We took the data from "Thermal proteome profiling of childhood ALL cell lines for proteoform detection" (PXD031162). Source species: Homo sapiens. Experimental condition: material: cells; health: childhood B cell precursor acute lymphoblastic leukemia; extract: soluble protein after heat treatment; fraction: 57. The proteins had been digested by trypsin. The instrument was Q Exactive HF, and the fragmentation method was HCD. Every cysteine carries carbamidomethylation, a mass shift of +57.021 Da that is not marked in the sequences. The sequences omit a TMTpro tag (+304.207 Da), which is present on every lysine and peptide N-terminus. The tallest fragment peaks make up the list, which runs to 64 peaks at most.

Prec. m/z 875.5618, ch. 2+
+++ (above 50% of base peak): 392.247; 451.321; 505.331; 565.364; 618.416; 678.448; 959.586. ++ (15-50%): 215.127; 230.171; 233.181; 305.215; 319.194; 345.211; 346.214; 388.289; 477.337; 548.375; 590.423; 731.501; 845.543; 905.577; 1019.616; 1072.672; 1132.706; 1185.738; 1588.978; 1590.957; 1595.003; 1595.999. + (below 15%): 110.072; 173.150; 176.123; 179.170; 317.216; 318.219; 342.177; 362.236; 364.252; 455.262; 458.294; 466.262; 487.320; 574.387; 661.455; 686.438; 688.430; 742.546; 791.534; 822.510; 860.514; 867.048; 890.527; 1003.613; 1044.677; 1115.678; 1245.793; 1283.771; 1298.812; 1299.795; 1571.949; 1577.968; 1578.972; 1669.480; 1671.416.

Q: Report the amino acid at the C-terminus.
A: Lysine [K].

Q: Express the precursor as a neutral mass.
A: The neutral mass is 1749.109 Da, from (m/z − 1.00728) × 2.

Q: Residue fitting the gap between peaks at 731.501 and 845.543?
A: The interval measures 114.042 and matches asparagine (N), residue mass 114.043.

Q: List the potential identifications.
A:
1. SLILNNIINK: near certain

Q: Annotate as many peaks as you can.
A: 451.321 is y1, 565.364 is y2, 678.448 is y3, 791.534 is y4, 905.577 is y5, 1019.616 is y6, 1132.706 is y7, 1245.793 is y8, 392.247 is b1, 505.331 is b2, 618.416 is b3, 731.501 is b4, 845.543 is b5, 959.586 is b6, 1072.672 is b7, 1299.795 is b9, 1115.678 is y7-NH3, 487.320 is b2-H2O, 364.252 is a1, 477.337 is a2, 590.423 is a3, 1044.677 is a7, 867.048 is parent-NH3^2+, 342.177 is int LNN, 455.262 is int ILNN, 305.215 is whole tag

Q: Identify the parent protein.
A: Kinetochore-associated protein 1 (KNTC1, P50748), residues 2126 to 2135.

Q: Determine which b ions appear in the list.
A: b1, b2, b3, b4, b5, b6, b7 and b9.

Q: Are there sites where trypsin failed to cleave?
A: There are none.

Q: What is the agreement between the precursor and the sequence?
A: The theoretical value, m/z 875.5578, yields a relative error of +4.6 ppm.